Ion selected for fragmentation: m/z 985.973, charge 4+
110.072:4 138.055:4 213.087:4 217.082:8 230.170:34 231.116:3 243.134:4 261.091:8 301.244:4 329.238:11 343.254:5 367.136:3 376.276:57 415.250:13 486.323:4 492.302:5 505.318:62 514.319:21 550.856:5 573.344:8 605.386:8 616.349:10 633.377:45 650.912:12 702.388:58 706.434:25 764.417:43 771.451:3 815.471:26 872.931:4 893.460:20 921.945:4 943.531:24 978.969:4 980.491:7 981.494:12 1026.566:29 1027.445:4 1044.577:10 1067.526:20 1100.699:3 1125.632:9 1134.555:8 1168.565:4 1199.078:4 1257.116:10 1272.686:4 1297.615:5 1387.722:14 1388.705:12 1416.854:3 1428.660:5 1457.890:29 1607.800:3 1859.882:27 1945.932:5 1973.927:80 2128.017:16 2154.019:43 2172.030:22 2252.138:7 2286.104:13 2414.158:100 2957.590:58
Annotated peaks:
mz,ion
376.276,y1
505.318,y2
633.377,y3
764.417,y4
893.460,y5
980.491,y6
1067.526,y7
1168.565,y8
1297.615,y9
1428.660,y10
343.254,b1
573.344,b3
702.388,b4
815.471,b5
943.531,b6
1044.577,b7
1272.686,b9
1387.722,b10
1607.800,b12
872.931,b13^2
1859.882,b14
1973.927,b15
2172.030,b17
2414.158,b19
1257.116,b20^2
616.349,y3-17
1026.566,b7-18
1125.632,b8-18
2154.019,b17-18
1134.555,b18-17^2
1199.078,b19-17^2
1945.932,a15
217.082,SE internal
231.116,VM internal
243.134,EL internal
261.091,ME internal
367.136,HDN internal
110.072,imm H
230.170,whole tag
Candidates, best first:
1) (+229.16)-LTEELQTVEN(+0.98)GYHDNPTLEVMETSSEMQEK(+229.16) (98%)
Formula: C161[13C]8H268N38[15N]2O63S2 | Backbone bonds with an ion: 24 of 29 | Source protein: Podocalyxin (PODXL, O00592) | Residues: 496-525 | Species: Homo sapiens | Neutral mass: 3939.863 Da | Stretches of unproven order: T2-E3, V8-E9, G11-Y12, P16-T17, L18-E19

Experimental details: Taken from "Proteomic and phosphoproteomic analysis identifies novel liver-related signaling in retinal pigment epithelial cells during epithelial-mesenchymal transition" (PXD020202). The sample was sourced from Homo sapiens. Urea lysis, reduction/alkylation, trypsin digestion, TMT 10-plex labelling, high-pH reversed-phase fractionation (24 global, 12 Fe3+-IMAC phospho fractions), nano C18 LC on Q Exactive, data-dependent HCD top 12. Sample details: strain: hiPSC-derived retinal pigment epithelium (from IMR-90 fibroblast iPSCs); material: cells. Proteolysis: trypsin. Spectra from Q Exactive. Peaks come from MaxQuant's processed lists, in which most multiply charged fragments are given as 1+.